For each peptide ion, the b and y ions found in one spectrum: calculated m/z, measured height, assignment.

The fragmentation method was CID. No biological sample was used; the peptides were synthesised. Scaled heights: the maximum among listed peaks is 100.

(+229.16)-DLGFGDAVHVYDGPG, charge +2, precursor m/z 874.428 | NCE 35
(345.140, 8) = y4,
(372.669, 2) = y7++,
(457.722, 5) = y9++,
(458.281, 7) = b2,
(508.204, 16) = y5,
(515.303, 9) = b3,
(543.746, 4) = y11++,
(571.296, 84) = b9++,
(607.272, 12) = y6,
(617.280, 3) = y12++,
(620.830, 80) = b10++,
(645.791, 4) = y13++,
(662.371, 6) = b4,
(702.361, 27) = b11++,
(719.393, 5) = b5,
(744.331, 27) = y7,
(759.875, 100) = b12++,
(788.386, 64) = b13++,
(834.419, 23) = b6,
(836.912, 91) = b14++,
(843.400, 59) = y8,
(905.457, 32) = b7,
(914.437, 8) = y9,
(1004.525, 46) = b8,
(1029.464, 1) = y10,
(1086.485, 3) = y11,
(1141.584, 18) = b9,
(1233.553, 3) = y12,
(1240.652, 47) = b10,
(1290.575, 6) = y13,
(1403.716, 3) = b11,
(1518.743, 3) = b12,
(1575.764, 2) = b13

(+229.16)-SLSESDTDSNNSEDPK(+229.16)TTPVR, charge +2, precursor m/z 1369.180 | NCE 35
(517.318, 1) = b3,
(646.361, 3) = b4,
(848.420, 10) = b6,
(945.474, 2) = y15++,
(1027.646, 100) = y7,
(1046.503, 2) = y17++,
(1064.495, 20) = b8,
(1142.673, 3) = y8,
(1151.526, 1) = b9,
(1154.541, 2) = y19++,
(1265.569, 3) = b10,
(1271.716, 1) = y9,
(1282.124, 4) = b20++,
(1358.748, 1) = y10,
(1379.612, 2) = b11,
(1466.644, 1) = b12,
(1595.687, 3) = b13,
(1673.866, 16) = y13,
(1710.714, 75) = b14,
(1889.940, 7) = y15

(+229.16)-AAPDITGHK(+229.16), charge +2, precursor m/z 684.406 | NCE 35
(301.207, 46) = b1,
(336.206, 1) = y4++,
(372.244, 57) = b2,
(376.276, 38) = y1,
(392.748, 3) = y5++,
(450.261, 2) = y6++,
(469.297, 1) = b3,
(496.772, 3) = b8++,
(498.787, 8) = y7++,
(513.335, 16) = y2,
(534.306, 12) = y8++,
(570.356, 29) = y3,
(584.324, 100) = b4,
(671.404, 24) = y4,
(697.408, 13) = b5,
(784.488, 85) = y5,
(798.456, 14) = b6,
(855.477, 11) = b7,
(899.515, 6) = y6,
(992.536, 19) = b8,
(996.568, 98) = y7,
(1067.605, 25) = y8

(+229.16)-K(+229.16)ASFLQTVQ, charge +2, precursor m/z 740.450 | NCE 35
(446.786, 3) = b4++,
(503.328, 9) = b5++,
(567.358, 27) = b6++,
(587.428, 3) = b1,
(588.335, 2) = y5,
(617.882, 100) = b7++,
(658.465, 96) = b2,
(667.416, 85) = b8++,
(892.566, 4) = b4,
(893.473, 2) = y8,
(1005.650, 8) = b5,
(1133.708, 9) = b6,
(1234.756, 4) = b7,
(1333.824, 3) = b8

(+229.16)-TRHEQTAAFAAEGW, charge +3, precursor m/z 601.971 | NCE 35
(205.097, 15) = y1,
(244.163, 5) = b2++,
(262.119, 29) = y2,
(391.161, 8) = y3,
(462.198, 6) = y4,
(491.767, 1) = b6++,
(527.286, 6) = b7++,
(533.235, 5) = y5,
(562.804, 6) = b8++,
(636.338, 13) = b9++,
(671.857, 70) = b10++,
(680.304, 8) = y6,
(707.375, 97) = b11++,
(751.341, 9) = y7,
(771.897, 100) = b12++,
(800.407, 97) = b13++

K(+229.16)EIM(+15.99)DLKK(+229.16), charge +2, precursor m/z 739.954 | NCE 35
(376.276, 100) = y1,
(431.731, 2) = b5++,
(487.308, 39) = b2,
(488.273, 10) = b6++,
(504.371, 61) = y2,
(552.320, 3) = b7++,
(561.326, 5) = y7++,
(600.392, 40) = b3,
(617.455, 63) = y3,
(732.482, 7) = y4,
(747.427, 3) = b4,
(862.454, 48) = b5,
(879.517, 2) = y5,
(975.538, 61) = b6,
(992.601, 12) = y6,
(1103.633, 69) = b7,
(1121.644, 27) = y7

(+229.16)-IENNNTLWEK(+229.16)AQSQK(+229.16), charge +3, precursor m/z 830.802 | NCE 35
(343.254, 36) = b1,
(376.276, 86) = y1,
(472.297, 21) = b2,
(504.334, 14) = y2,
(574.364, 93) = y6++,
(586.340, 21) = b3,
(591.366, 36) = y3,
(638.885, 36) = y7++,
(700.383, 29) = b4,
(719.425, 29) = y4,
(731.925, 100) = y8++,
(788.467, 79) = y9++,
(790.462, 21) = y5,
(814.426, 93) = b5,
(838.990, 7) = y10++,
(850.972, 43) = b10++,
(886.491, 43) = b11++,
(896.012, 21) = y11++,
(915.473, 29) = b6,
(950.520, 57) = b12++,
(953.033, 14) = y12++,
(994.036, 21) = b13++,
(1010.055, 71) = y13++,
(1028.557, 21) = b7,
(1058.065, 36) = b14++,
(1074.576, 86) = y14++,
(1147.720, 14) = y6,
(1214.637, 21) = b8,
(1343.679, 21) = b9

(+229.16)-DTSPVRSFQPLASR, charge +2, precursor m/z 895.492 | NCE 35
(345.197, 2) = b1,
(533.277, 2) = b3,
(543.325, 3) = y5,
(624.333, 2) = b9++,
(629.357, 2) = y11++,
(672.873, 2) = y12++,
(723.397, 100) = y13++,
(729.398, 5) = b5,
(764.920, 5) = b12++,
(808.436, 5) = b13++,
(818.452, 3) = y7,
(885.499, 2) = b6,
(905.484, 4) = y8,
(1247.658, 3) = b9,
(1615.864, 2) = b13